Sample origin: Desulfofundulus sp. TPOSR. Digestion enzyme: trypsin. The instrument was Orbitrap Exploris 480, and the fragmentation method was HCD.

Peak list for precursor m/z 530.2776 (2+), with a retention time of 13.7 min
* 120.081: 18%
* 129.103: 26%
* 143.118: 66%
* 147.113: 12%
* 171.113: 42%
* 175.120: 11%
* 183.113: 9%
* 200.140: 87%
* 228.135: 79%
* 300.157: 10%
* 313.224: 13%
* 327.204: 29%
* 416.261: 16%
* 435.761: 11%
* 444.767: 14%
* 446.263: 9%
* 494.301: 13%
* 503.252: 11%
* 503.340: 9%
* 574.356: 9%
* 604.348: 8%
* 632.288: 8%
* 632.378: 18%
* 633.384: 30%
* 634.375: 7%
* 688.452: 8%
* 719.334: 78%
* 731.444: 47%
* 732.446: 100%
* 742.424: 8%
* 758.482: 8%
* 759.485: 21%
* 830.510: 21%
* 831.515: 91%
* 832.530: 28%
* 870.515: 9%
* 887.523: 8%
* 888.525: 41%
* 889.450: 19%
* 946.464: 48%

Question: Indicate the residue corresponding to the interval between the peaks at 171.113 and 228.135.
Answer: A gap of 57.022 fits glycine (G), residue mass 57.021.

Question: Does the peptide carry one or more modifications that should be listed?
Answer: None.

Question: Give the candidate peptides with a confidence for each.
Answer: LGGLSEEQAR (99%)

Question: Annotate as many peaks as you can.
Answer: a2 at 143.118, b2 at 171.113, y1 at 175.120, a3 at 200.140, b3 at 228.135, y6 at 719.334, y9 at 946.464

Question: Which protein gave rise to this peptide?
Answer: Protein phosphatase (SAMN02745219_00462, A0A1M6BP43, Desulfofundulus thermosubterraneus), residues 142 to 151.

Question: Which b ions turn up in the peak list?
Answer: b2 and b3.